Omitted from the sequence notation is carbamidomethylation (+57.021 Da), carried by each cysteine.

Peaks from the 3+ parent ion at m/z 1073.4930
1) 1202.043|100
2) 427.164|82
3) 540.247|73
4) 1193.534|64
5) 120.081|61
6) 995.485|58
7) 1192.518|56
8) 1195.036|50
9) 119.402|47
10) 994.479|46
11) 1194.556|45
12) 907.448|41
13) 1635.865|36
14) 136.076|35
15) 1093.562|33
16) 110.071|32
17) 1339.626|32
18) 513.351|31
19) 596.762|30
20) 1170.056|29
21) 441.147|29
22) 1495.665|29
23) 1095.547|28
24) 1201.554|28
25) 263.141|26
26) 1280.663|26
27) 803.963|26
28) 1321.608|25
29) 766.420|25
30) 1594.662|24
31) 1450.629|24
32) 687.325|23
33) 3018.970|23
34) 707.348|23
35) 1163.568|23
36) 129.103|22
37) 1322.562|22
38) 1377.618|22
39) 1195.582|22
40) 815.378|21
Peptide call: KNLEEAVAEDLAEVLGSEEPTEGDVQCMR
Estimated confidence: about even, 60%
Close rivals: anything else, about even, 40%
Measured neutral mass: 3217.457 Da
Marked peaks: 596.76 = y10++, 766.42 = b7-H2O, 1192.52 = y10, 1195.58 = b11-NH3, 1594.66 = y14

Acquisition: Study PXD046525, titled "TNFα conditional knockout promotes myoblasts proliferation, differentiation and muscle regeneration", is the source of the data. The sample was prepared from Mus musculus. Sample conditions: material: primary myoblasts; genotype: floxed control (Tnf flox); time: 2 days differentiation; extract: cytoplasmic protein fraction. Digestion was done with trypsin. Mass spectrometer Orbitrap Exploris 480, fragmentation HCD.